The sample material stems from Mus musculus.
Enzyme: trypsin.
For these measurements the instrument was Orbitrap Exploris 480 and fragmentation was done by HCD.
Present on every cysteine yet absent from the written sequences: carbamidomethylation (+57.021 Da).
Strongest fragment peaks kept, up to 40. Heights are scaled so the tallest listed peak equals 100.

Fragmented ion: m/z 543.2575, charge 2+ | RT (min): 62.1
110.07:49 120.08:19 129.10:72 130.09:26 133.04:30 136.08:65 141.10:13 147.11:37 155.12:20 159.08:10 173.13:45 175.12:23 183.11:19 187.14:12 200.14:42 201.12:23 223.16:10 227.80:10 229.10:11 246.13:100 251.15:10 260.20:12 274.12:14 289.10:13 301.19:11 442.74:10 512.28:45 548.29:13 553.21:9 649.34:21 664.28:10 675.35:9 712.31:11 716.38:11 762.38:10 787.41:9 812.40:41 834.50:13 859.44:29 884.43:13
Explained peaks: y1+ = 147.11; y2+ = 260.20; y4+ = 548.29; y5+ = 649.34; y6+ = 812.40; b2+ = 274.12; y1-H2O+ = 129.10; y1-NH3+ = 130.09; a1+ = 133.04; a2+ = 246.13; internal YTCQ = 553.21; Y immonium = 136.08
Rank 1: CLYTCQIK
Reliability: confident
Close rivals: none in contention
Theoretical neutral mass: 1084.5045 Da
Precursor error: -3.8 ppm
Explained intensity: 46%
Bonds covered: 5 of 7
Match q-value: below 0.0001
From protein: Transforming growth factor beta regulator 1 (Tbrg1, Q3UB74)
Residues whose order the peaks leave open: C1-L2, C5-Q6